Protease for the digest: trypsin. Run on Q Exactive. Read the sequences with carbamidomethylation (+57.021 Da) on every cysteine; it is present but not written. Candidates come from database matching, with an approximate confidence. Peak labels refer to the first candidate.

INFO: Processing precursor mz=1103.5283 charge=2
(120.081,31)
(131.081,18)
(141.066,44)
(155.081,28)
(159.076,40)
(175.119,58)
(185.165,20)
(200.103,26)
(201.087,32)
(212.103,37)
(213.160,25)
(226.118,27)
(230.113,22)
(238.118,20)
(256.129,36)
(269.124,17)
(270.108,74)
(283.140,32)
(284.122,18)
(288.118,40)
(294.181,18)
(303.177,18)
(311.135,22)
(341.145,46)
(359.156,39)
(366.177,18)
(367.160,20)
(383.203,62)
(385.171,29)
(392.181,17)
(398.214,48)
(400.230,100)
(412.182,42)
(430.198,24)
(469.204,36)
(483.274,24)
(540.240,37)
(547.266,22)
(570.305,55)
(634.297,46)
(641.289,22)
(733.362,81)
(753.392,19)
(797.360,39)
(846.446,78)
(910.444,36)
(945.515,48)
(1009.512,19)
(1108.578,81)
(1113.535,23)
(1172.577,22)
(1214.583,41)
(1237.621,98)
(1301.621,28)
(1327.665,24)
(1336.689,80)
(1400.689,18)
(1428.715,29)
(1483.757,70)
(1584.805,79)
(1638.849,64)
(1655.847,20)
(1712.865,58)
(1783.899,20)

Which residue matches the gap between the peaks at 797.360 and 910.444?
Subtraction gives 113.084, which matches the residue mass of leucine or isoleucine (L/I) (113.084).

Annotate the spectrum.
  120.081 Imm-F
  131.081 a2
  141.066 b2-H2O
  159.076 b2
  175.119 y1
  200.103 int. AAG
  212.103 int. GAT-H2O
  230.113 int. GAT
  270.108 b3-H2O
  288.118 b3
  303.177 y2
  341.145 b4-H2O
  359.156 b4
  383.203 y3-NH3
  392.181 int. VEY
  400.230 y3
  412.182 b5-H2O
  469.204 b6-H2O
  540.240 b7-H2O
  547.266 y4
  634.297 y5
  641.289 b8-H2O
  733.362 y6-CH4SO
  797.360 y6
  846.446 y7-CH4SO
  910.444 y7
  945.515 y8-CH4SO
  1009.512 y8
  1108.578 y9-CH4SO
  1172.577 y9
  1237.621 y10-CH4SO
  1301.621 y10
  1336.689 y11-CH4SO
  1400.689 y11
  1483.757 y12-CH4SO
  1584.805 y13-CH4SO
  1655.847 y14-CH4SO
  1712.865 y15-CH4SO
  1783.899 y16-CH4SO

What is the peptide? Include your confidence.
GTEAAGATFVEYVLYSM[+15.9949]PQR
Confidence: high, 99%
Also possible: -

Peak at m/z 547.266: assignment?
m/z 547.266 represents y4, namely the last 4 residues (MPQR), charge 1+.